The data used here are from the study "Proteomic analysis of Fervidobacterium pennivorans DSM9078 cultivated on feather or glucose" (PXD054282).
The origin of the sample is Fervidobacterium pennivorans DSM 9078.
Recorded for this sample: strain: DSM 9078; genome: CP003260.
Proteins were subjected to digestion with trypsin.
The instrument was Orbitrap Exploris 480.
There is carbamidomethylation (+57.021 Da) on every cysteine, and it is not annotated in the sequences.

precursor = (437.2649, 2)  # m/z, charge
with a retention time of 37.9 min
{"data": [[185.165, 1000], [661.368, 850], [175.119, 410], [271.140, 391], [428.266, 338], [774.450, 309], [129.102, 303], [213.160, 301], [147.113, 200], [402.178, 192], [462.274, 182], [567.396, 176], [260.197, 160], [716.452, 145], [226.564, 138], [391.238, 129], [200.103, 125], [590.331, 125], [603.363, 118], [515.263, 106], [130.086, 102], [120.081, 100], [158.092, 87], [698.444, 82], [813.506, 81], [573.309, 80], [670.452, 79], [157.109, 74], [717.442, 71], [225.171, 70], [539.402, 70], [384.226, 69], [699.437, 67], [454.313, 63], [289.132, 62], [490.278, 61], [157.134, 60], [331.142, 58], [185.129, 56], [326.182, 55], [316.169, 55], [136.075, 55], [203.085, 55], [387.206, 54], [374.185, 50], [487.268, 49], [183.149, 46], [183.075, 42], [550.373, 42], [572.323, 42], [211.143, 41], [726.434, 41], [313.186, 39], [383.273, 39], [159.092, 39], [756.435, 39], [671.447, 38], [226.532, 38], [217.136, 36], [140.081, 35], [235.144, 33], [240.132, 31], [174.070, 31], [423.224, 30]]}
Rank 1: VLAQAMIK
Certainty: 0.99
Precursor error: -0.1 ppm | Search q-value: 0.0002 | Protein match: Chaperonin GroEL (groEL, H9U9J6) | Protein positions: 93-100 | Species: Fervidobacterium pennivorans | Precursor neutral mass: 872.515 Da | Peptide ends: one end was not made by the enzyme | Residues whose order the peaks leave open: none
Annotated peaks:
129.102,y1-H2O
130.086,y1-NH3
147.113,y1
157.134,internal LA-CO
185.129,internal LA
185.165,a2
200.103,internal AQ
203.085,internal AM
213.160,b2
260.197,y2
271.140,internal AQA
313.186,internal LAQ
316.169,internal AMI
331.142,internal QAM
384.226,internal LAQA
391.238,y3
402.178,internal AQAM
462.274,y4
573.309,y5-NH3
590.331,y5
661.368,y6
774.450,y7